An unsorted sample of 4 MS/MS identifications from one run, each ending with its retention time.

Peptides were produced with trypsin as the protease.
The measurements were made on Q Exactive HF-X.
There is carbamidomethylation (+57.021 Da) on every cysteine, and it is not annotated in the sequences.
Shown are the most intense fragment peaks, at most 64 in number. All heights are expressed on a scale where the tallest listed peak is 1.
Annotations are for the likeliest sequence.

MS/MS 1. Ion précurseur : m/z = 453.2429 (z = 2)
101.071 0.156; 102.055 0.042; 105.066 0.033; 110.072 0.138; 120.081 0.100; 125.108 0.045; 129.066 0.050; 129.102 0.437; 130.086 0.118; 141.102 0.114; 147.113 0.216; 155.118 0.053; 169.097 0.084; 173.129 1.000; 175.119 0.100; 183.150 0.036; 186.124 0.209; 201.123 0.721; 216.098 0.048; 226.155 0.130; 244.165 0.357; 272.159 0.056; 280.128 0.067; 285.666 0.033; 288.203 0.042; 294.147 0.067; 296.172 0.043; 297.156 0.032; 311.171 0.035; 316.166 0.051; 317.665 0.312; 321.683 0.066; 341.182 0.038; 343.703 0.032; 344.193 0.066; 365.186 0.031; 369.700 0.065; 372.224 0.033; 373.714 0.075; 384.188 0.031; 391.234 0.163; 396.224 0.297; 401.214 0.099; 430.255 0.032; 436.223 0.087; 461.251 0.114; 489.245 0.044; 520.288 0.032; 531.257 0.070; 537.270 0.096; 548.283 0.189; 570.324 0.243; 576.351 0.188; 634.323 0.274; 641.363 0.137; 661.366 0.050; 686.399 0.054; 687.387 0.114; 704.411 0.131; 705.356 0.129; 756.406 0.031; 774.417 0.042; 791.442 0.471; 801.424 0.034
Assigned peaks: 147.113 y1, 294.147 y2, 365.186 y3, 436.223 y4, 537.270 y5, 634.323 y6, 317.665 y6^2, 705.356 y7, 201.123 b2, 272.159 b3, 129.102 y1-H2O, 130.086 y1-NH3, 372.224 y4-CH4SO, 570.324 y6-CH4SO, 285.666 y6-CH4SO^2, 641.363 y7-CH4SO, 801.424 y8-NH3, 401.214 y8-NH3^2, 173.129 a2, 244.165 a3, 141.102 internal AP-CO, 169.097 internal AP, 341.182 internal APTA
Rank 1: SLAPTAAM[Oxidation]K
Match confidence: 99%
Recorded at 16.5 min

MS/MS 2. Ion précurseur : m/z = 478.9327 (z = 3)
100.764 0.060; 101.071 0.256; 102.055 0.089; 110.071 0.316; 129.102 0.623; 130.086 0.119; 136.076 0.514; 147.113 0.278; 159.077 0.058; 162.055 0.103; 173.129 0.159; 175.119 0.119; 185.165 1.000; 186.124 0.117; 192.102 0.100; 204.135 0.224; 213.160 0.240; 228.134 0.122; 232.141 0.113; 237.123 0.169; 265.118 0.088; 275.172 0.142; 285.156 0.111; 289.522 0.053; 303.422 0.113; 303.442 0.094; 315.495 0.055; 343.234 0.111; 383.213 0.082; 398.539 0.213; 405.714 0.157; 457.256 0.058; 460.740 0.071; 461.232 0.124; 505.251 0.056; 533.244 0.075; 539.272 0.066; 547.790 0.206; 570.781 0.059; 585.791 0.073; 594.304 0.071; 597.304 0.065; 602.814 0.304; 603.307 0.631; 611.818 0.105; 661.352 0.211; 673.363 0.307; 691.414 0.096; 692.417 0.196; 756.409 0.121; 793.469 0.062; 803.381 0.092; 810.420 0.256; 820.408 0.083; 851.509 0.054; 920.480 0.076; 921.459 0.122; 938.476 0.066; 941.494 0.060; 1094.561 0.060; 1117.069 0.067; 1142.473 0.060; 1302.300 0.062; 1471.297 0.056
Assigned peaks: 147.113 y1, 204.135 y2, 275.172 y3, 673.363 y7, 810.420 y8, 405.714 y8^2, 938.476 y9, 1094.561 y11, 547.790 y11^2, 611.818 y12^2, 661.352 y13^2, 213.160 b2, 129.102 y1-H2O, 130.086 y1-NH3, 186.124 y2-H2O, 921.459 y9-NH3, 461.232 y9-NH3^2, 539.272 y11-NH3^2, 603.307 y12-NH3^2, 185.165 a2, 228.134 internal VQ, 285.156 internal VQG, 101.071 Imm-Q, 110.071 Imm-H
Rank 1: IVQGVQHGVNQAGK
Match confidence: 99%
Recorded at 15.0 min

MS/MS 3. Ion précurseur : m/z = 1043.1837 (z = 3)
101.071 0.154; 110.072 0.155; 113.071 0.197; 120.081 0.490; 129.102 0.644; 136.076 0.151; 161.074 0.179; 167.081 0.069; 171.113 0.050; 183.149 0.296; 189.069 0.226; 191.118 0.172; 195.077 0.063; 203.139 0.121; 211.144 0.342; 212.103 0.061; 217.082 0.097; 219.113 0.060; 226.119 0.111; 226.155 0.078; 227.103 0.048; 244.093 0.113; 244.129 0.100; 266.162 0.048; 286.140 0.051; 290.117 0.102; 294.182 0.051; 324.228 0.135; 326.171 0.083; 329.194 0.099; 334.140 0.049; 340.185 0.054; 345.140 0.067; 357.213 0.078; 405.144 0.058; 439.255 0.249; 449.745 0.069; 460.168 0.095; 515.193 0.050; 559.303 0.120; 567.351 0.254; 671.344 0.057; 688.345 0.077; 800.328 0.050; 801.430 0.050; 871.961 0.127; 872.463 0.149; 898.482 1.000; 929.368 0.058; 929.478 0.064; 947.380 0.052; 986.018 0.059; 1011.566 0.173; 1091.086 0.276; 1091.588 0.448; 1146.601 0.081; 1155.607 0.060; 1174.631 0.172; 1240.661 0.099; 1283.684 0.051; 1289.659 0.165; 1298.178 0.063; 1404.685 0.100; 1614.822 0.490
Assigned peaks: 329.194 y3, 559.303 y5, 688.345 y6, 801.430 y7, 898.482 y8, 449.745 y8^2, 1011.566 y9, 1174.631 y10, 1289.659 y11, 1404.685 y12, 1614.822 y14, 871.961 y15^2, 929.478 y16^2, 986.018 y17^2, 1091.086 y19^2, 1155.607 y20^2, 1240.661 y22^2, 1298.178 y23^2, 189.069 b2, 290.117 b3, 405.144 b4, 947.380 b9, 1146.601 y20-H2O^2, 515.193 b5-H2O, 800.328 b8-H2O, 929.368 b9-H2O, 161.074 a2, 171.113 internal GL, 183.149 internal PI-CO, 211.144 internal PI, 217.082 internal TD, 226.155 internal KP, 227.103 internal EP, 244.093 internal DQ, 244.129 internal DK, 286.140 internal DGL, 324.228 internal PII, 326.171 internal PLD, 340.185 internal LEP, 345.140 internal TDQ, 357.213 internal IDK, 439.255 internal PIID, 460.168 internal TDQD, 567.351 internal PIIDK, 101.071 Imm-Q, 136.076 Imm-Y, 872.463 y15^2+i, 1091.588 y19^2+i
Rank 1: GMTDQDGLEPIIDKPLDDYLPLEMVGPR
Match confidence: 99%
Recorded at 67.0 min

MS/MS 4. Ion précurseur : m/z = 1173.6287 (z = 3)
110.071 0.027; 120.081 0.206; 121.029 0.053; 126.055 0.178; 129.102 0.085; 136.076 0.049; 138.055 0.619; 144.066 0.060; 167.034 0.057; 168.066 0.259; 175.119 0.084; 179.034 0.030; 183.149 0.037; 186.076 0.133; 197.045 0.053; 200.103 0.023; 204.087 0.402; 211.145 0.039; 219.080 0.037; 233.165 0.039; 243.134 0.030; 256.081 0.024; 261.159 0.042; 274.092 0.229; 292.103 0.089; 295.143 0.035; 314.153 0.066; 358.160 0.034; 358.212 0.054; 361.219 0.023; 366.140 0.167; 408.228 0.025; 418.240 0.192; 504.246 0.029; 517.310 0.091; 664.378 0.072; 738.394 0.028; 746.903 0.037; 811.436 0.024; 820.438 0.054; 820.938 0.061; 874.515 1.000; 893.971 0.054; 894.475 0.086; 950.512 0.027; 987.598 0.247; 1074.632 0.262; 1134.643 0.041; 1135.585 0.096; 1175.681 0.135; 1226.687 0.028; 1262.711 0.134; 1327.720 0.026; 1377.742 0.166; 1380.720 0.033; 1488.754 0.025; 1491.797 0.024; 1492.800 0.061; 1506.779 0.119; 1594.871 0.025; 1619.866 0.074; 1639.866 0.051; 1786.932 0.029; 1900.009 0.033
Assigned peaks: 175.119 y1, 361.219 y3, 418.240 y4, 517.310 y5, 664.378 y6, 874.515 y8, 987.598 y9, 1074.632 y10, 1175.681 y11, 1262.711 y12, 1377.742 y13, 1506.779 y14, 1619.866 y15, 1327.720 y23^2, 219.080 b2, 1135.585 b10, 1492.800 b13, 746.903 b13^2, 1639.866 b14, 820.438 b14^2, 1786.932 b15, 893.971 b15^2, 1900.009 b16, 950.512 b16^2, 314.153 b3-H2O, 738.394 b13-NH3^2, 811.436 b14-H2O^2, 183.149 internal LP-CO, 211.145 internal LP, 233.165 internal FI-CO, 243.134 internal LE, 261.159 internal FI, 295.143 internal FF, 358.160 internal LED, 358.212 internal PFL, 408.228 internal FLF, 120.081 Imm-F, 820.938 b14^2+i, 894.475 b15^2+i
Rank 1: MSLSSFIVNRPFLFFILEDSTSLPLFVGSVR
Match confidence: 99%
Recorded at 71.9 min